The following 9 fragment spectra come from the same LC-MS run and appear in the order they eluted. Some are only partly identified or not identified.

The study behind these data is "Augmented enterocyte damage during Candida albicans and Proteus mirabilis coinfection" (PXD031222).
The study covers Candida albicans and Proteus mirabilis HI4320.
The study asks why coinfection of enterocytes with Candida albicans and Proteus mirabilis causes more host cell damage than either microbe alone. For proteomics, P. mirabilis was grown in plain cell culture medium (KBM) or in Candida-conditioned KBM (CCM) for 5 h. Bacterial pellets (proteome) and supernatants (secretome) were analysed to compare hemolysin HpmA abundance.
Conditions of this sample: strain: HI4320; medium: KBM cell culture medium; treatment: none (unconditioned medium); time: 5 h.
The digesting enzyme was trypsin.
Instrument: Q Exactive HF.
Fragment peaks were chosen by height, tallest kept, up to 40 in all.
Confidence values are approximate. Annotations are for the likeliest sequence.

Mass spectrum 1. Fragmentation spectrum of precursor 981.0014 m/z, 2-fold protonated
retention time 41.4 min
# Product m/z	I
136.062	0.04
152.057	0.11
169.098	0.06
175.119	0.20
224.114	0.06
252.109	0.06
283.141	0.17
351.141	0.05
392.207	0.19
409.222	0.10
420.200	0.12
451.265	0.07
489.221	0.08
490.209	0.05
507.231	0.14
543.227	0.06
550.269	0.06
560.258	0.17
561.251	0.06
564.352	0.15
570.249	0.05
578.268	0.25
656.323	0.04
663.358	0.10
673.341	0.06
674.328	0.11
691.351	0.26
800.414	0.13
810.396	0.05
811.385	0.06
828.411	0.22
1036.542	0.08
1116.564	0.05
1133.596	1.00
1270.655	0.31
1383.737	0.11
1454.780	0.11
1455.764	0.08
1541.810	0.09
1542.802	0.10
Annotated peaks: y1 175.119 | y3 451.265 | y4 564.352 | y9 1036.542 | y10 1133.596 | y11 1270.655 | y12 1383.737 | y13 1454.780 | y14 1541.810 | b2 169.098 | b3 283.141 | b4 420.200 | b5 507.231 | b6 578.268 | b7 691.351 | b8 828.411 | y10-NH3 1116.564 | b5-H2O 489.221 | b5-NH3 490.209 | b6-H2O 560.258 | b7-H2O 673.341 | b7-NH3 674.328 | b8-H2O 810.396 | b8-NH3 811.385 | a4 392.207 | a6 550.269 | a7 663.358 | a8 800.414 | int(NH-CO) 224.114 | int(NH) 252.109 | int(HSAL) 409.222 | int(PGQSAE) 570.249 | y14+i 1542.802
Best match: PANHSALHPGQSAEIYLR (99%)
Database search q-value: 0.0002
From protein: Phenylalanine--tRNA ligase beta subunit (pheT, B4ETL1)
Order not fixed by the main ion series: P1-A2, G10-E14, Y16-L17

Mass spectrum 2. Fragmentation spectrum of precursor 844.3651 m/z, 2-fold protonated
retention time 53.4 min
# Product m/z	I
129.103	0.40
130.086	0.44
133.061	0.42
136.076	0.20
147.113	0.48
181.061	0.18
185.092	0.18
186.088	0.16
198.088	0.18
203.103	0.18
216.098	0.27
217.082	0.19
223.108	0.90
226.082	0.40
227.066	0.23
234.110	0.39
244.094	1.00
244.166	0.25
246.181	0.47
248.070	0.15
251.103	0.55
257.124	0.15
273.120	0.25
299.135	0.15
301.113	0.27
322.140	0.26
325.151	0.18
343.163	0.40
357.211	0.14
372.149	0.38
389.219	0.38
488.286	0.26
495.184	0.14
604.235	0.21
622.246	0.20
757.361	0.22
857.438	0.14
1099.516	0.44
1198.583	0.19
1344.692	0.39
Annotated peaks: y1 133.061 | y2 234.110 | y4 495.184 | b2 251.103 | b3 322.140 | b6 622.246 | y2-H2O 216.098 | y2-NH3 217.082 | b6-H2O 604.235 | a2 223.108 | int(AGQ) 257.124 | int(SNA) 273.120 | int(GQD) 301.113 | int(AGQD) 372.149 | imm Y 136.076
Best match: SYAGQDIVSNASC[+57.0215]TTN (90%)
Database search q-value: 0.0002
From protein: Glyceraldehyde-3-phosphate dehydrogenase (gapA, B4EXT7)
Order not fixed by the main ion series: S1-Y2, G4-D6, I7-S12, C13-T14

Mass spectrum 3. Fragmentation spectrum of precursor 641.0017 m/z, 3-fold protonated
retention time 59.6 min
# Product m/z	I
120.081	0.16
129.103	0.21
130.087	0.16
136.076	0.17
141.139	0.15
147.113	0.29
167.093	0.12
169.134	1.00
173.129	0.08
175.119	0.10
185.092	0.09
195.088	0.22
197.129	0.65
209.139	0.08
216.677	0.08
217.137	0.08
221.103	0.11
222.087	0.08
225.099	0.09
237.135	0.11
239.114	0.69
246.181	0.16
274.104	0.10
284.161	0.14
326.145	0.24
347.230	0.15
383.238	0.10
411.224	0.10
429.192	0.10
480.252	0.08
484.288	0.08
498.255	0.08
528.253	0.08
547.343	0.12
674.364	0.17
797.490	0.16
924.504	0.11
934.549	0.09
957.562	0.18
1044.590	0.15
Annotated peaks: y1 147.113 | y2 246.181 | y3 383.238 | y6 674.364 | y8 924.504 | b2 197.129 | b3 284.161 | y1-H2O 129.103 | y1-NH3 130.087 | a2 169.134 | int(HV-CO) 209.139 | int(HV) 237.135 | int(SGE) 274.104 | imm Y 136.076
Best match: [+26.0157]-VASGEAGGITQHIGAYHVK (40%)

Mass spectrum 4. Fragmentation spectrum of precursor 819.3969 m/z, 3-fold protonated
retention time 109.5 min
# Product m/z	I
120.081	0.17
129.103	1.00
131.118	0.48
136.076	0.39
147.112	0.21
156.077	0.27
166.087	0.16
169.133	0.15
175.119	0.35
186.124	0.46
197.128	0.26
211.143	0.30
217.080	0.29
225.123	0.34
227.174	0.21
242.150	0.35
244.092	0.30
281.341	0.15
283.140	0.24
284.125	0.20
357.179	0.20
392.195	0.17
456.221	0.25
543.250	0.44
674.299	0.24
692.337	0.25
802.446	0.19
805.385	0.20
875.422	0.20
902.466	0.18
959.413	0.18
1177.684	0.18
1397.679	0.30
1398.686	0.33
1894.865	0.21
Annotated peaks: y1 147.112 | y4 456.221 | y5 543.250 | y6 674.299 | y12 1397.679 | b2 242.150 | b3 357.179 | y1-H2O 129.103 | b2-NH3 225.123 | y12+i 1398.686
Best match: IQDSVSEDGKPLLDVWMSHGDK (90%)
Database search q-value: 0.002
From protein: GMP synthase [glutamine-hydrolyzing] (guaA, B4EY59)
Order not fixed by the main ion series: I1-Q2, S4-K10, P11-W16, H19-D21

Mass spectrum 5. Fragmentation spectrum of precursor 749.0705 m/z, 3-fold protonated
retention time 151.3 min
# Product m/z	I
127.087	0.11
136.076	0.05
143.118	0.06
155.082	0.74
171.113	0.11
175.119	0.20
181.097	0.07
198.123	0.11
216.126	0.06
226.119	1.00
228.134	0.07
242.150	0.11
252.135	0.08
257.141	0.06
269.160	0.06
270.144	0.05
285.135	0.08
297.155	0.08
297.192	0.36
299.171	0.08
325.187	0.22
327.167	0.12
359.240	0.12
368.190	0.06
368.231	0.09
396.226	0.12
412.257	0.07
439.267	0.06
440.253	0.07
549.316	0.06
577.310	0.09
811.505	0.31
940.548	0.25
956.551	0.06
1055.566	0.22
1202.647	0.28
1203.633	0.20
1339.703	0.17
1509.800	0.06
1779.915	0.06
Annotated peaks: y1 175.119 | y3 359.240 | y7 811.505 | y8 940.548 | y9 1055.566 | y10 1202.647 | y11 1339.703 | y13 1509.800 | b2 155.082 | b3 226.119 | b4 325.187 | b5 396.226 | a2 127.087 | a3 198.123 | a4 297.192 | a5 368.231 | int(AV-CO) 143.118 | int(AV) 171.113 | int(GAV) 228.134 | int(AVA) 242.150 | int(APT-H2O) 252.135 | int(HF-CO) 257.141 | int(APT) 270.144 | int(HF) 285.135 | int(GAVA) 299.171 | int(PTAG) 327.167 | int(PTAGL) 440.253 | int(PTAGLH) 577.310
Best match: PGAVAAPTAGLHFDEPLLEALR (99%)
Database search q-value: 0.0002
From protein: S-adenosylmethionine:tRNA ribosyltransferase-isomerase (queA, B4EU12)
Order not fixed by the main ion series: P1-G2, A6-A9, G10-L11, P16-E19, A20-L21

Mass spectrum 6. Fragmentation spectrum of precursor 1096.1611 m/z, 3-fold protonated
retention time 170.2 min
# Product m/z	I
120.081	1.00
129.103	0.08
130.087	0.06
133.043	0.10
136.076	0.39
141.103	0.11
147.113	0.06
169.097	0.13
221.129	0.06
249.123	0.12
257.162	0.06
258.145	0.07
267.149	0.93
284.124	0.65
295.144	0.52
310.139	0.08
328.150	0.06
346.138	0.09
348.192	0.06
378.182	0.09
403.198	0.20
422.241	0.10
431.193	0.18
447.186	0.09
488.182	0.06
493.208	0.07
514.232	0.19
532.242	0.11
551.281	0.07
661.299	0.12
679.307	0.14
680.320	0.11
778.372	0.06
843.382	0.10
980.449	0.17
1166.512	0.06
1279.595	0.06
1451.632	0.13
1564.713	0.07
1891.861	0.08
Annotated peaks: y1 147.113 | y3 422.241 | y4 551.281 | y5 680.320 | y6 843.382 | y7 980.449 | y9 1166.512 | y10 1279.595 | y12 1451.632 | y13 1564.713 | y16 1891.861 | b2 295.144 | y1-H2O 129.103 | y1-NH3 130.087 | y2-H2O 257.162 | y2-NH3 258.145 | a2 267.149 | int(PA-CO) 141.103 | int(PA) 169.097 | int(FT-CO) 221.129 | int(FT) 249.123 | int(PAD) 284.124 | int(PTE-H2O) 310.139 | int(PTE) 328.150 | int(TFV) 348.192 | int(PADF) 431.193 | int(YPAD) 447.186 | int(C[+57.0215]PTE) 488.182 | int(PADFT) 532.242 | int(PADFTF) 679.307 | imm F 120.081 | imm C(cam) 133.043 | imm Y 136.076
Best match: FFYPADFTFVC[+57.0215]PTELGDLADHYEEFQK (90%)
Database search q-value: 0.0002
From protein: Alkyl hydroperoxide reductase C (ahpC, B4ETU3)
Order not fixed by the main ion series: Y3-C11, P12-E14, G16-D17, A19-D20, F25-Q26

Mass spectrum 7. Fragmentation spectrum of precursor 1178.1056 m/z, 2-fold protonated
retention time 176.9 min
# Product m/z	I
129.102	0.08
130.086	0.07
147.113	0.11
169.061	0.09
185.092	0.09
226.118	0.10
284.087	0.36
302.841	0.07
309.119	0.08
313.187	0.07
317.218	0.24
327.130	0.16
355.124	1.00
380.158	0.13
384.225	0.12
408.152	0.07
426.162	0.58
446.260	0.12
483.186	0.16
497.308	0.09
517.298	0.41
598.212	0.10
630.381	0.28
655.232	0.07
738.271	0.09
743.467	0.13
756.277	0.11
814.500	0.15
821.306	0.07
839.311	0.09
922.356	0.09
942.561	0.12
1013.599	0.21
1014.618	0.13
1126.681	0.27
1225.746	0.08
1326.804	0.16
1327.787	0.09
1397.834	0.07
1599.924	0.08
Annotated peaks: y1 147.113 | y3 317.218 | y4 446.260 | y5 517.298 | y6 630.381 | y7 743.467 | y8 814.500 | y9 942.561 | y10 1013.599 | y11 1126.681 | y12 1225.746 | y13 1326.804 | y14 1397.834 | y16 1599.924 | b2 169.061 | b3 284.087 | b4 355.124 | b5 426.162 | b6 483.186 | b7 598.212 | b8 655.232 | b9 756.277 | y1-H2O 129.102 | y1-NH3 130.086 | b5-H2O 408.152 | b9-H2O 738.271 | b10-H2O 839.311 | a4 327.130 | int(LAQ) 313.187 | int(LAQA) 384.225
Best match: AN[-17.0265]DAAGDGTTTATVLAQAIIAEGLK (75%)

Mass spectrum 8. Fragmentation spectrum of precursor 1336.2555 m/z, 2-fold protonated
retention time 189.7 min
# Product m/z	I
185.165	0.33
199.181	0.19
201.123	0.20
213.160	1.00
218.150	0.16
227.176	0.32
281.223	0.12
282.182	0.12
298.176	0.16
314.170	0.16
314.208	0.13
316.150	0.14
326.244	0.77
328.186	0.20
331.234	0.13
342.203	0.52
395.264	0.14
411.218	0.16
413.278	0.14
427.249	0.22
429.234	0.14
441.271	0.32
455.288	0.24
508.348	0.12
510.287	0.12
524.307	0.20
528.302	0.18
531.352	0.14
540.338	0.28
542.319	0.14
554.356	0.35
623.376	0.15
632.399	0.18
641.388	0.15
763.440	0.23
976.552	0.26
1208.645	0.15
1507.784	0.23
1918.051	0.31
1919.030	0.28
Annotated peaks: y2 218.150 | y3 331.234 | y5 531.352 | y6 632.399 | y7 763.440 | y10 976.552 | y12 1208.645 | y15 1507.784 | y19 1918.051 | b2 213.160 | b3 326.244 | b5 554.356 | y2-NH3 201.123 | y3-NH3 314.208 | a2 185.165 | int(LL-CO) 199.181 | int(LL) 227.176 | int(VTP) 298.176 | int(DVT) 316.150 | int(LDV) 328.186 | int(LLD) 342.203 | int(LDVT) 429.234 | int(LLDV) 441.271 | int(LLLD) 455.288
Best match: VLLLDVTPLSLGIETMGGVMTSLIAK (90%)
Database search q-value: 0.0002
From protein: Chaperone protein DnaK (dnaK, B4F2V5)
Order not fixed by the main ion series: V1-L2, L4-D5, V6-T7, P8-L11, G12-E14, T15-M16, G17-V19, S22-L23, A25-K26

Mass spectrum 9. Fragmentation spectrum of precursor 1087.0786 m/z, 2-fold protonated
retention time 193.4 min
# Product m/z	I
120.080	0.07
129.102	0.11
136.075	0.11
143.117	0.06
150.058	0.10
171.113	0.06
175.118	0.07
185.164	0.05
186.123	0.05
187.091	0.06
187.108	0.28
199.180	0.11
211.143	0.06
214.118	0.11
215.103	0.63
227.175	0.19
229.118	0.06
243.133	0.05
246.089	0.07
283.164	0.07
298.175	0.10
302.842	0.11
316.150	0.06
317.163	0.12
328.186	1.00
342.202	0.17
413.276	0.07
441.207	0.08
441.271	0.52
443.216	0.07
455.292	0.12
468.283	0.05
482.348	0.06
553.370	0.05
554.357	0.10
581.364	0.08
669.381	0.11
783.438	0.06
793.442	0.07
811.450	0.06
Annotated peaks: y1 150.058 | b2 215.103 | b3 328.186 | b4 441.271 | b5 554.357 | b6 669.381 | a2 187.108 | a4 413.276 | int(LG-CO) 143.117 | int(LG) 171.113 | int(LL-CO) 199.180 | int(PL) 211.143 | int(GGV) 214.118 | int(LL) 227.175 | int(LD) 229.118 | int(IE) 243.133 | int(MGG) 246.089 | int(VTP) 298.175 | int(DVT) 316.150 | int(LLD) 342.202 | int(PLSLG) 468.283 | int(PLSLGI) 581.364
Best match: DVLLLDVTPLSLGIETMGGVM (60%)